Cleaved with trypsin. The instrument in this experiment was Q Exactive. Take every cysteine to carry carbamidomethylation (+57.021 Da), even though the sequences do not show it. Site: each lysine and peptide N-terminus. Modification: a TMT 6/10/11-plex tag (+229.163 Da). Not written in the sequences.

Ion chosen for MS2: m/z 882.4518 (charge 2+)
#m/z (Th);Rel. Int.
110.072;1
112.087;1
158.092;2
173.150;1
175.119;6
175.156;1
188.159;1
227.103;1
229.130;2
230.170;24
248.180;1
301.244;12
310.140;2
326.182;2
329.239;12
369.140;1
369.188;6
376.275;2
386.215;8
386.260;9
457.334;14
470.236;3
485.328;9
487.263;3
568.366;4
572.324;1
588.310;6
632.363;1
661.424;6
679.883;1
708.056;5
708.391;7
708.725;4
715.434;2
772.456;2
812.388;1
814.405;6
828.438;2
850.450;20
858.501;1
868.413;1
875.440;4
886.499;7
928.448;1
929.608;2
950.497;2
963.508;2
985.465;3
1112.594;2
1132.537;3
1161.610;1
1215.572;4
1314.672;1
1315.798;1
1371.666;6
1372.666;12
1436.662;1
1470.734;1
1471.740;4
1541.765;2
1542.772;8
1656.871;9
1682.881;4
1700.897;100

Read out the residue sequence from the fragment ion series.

The precursor at m/z 882.4518, charge 2+, has a neutral mass of 1762.889 Da.

y series read C-terminus first; origin at water plus a proton (19.018):
y1 175.119: +156.101 = R
y(n) 386.215: +211.096 = a mass that would fit N + P
y(n) 487.263: +101.048 = T
y(n) 588.310: +101.047 = T
y(n) 814.405: +226.095 = a mass that would fit E + P
y(n) 928.448: +114.043 = N
y(n) 985.465: +57.017 = G
y(n) 1132.537: +147.072 = F
Last y ion to MH+: 631.36 = a gap (residues unknown)

b ladder (N-terminus first), start = proton (1.007):
b1 329.239: +328.232 = V with the terminal +229.16
b2 386.260: +57.021 = G
b3 485.328: +99.068 = V
b4 632.363: +147.035 = M(+15.99)
b(n) 950.497: +318.134 = a gap (residues unknown)

Putting the steps together: VGVM(+15.99)FGN<gap 226.095>TT<gap 211.096>R. This is not a full sequence.

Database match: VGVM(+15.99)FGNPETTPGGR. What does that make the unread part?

226.095 Da is PE, whose residues add up to 226.095.
211.096 Da is PGG, whose residues add up to 211.096.
Calculated mass 1762.888 Da; observed 1762.889 Da.

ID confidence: 99%
Peak identities: 175.119: y1 | 386.215: y4 | 487.263: y5 | 588.310: y6 | 814.405: y8 | 928.448: y9 | 985.465: y10 | 1132.537: y11 | 329.239: b1 | 386.260: b2 | 485.328: b3 | 632.363: b4 | 950.497: b7 | 158.092: y1-17 | 369.188: y4-17 | 470.236: y5-17 | 1215.572: y12-64 | 1371.666: y14-64 | 568.366: b4-64 | 715.434: b5-64 | 772.456: b6-64 | 886.499: b7-64 | 1112.594: b9-64 | 301.244: a1 | 457.334: a3 | 850.450: parent-64(2+) | 112.087: immonium R-17 | 230.170: intact tag